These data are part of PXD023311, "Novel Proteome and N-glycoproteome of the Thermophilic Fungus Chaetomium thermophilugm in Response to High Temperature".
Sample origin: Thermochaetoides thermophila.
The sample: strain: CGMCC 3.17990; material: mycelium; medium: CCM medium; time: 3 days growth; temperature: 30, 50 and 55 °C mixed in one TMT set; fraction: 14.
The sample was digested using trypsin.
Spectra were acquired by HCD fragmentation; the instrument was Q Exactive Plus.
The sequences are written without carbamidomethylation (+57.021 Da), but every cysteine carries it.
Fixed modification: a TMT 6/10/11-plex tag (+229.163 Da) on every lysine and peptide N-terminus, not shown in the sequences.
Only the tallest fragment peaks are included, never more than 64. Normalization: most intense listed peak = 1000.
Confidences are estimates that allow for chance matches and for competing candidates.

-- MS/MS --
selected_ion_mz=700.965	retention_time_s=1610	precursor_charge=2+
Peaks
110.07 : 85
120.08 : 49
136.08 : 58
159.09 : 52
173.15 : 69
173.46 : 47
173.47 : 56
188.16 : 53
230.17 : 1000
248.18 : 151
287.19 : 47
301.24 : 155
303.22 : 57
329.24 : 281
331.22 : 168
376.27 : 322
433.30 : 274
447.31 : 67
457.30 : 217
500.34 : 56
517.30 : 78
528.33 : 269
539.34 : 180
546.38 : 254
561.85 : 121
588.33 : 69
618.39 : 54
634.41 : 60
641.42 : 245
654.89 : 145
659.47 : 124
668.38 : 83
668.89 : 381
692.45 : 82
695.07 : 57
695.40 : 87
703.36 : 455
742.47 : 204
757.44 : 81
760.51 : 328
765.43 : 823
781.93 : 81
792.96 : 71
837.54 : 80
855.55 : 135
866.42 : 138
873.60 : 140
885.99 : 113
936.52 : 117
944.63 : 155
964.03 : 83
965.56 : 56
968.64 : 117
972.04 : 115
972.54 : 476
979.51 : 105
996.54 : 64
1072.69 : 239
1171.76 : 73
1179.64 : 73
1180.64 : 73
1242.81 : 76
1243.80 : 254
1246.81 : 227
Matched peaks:
intact tag: 230.17
y5: 760.51
y1: 376.27
b1: 329.24
y2: 433.30
b3: 528.33
y3: 546.38
b4: 641.42
y8: 1072.69
b2: 457.30
b5: 742.47
y7: 944.63
a1: 301.24
y6: 873.60
b6: 855.55
y4: 659.47
b7: 968.64
precursor-NH3++: 692.45
b6-H2O: 837.54
a3: 500.34
Best hit: VQAITILGK (99%)
Mods: only the fixed ones | Elemental formula: C59[13C]8H119N13[15N]2O16 | Share of listed intensity explained: 45% | Protein's organism: Chaetomium thermophilum | Order taken from the database: none
Apparently also in the isolation window: TWADYLKPEYK [z=3] - b2 517.30, y2 539.34, b3 588.33, y3 668.38, b4 703.36, y4 765.43, b5 866.42, b6 979.51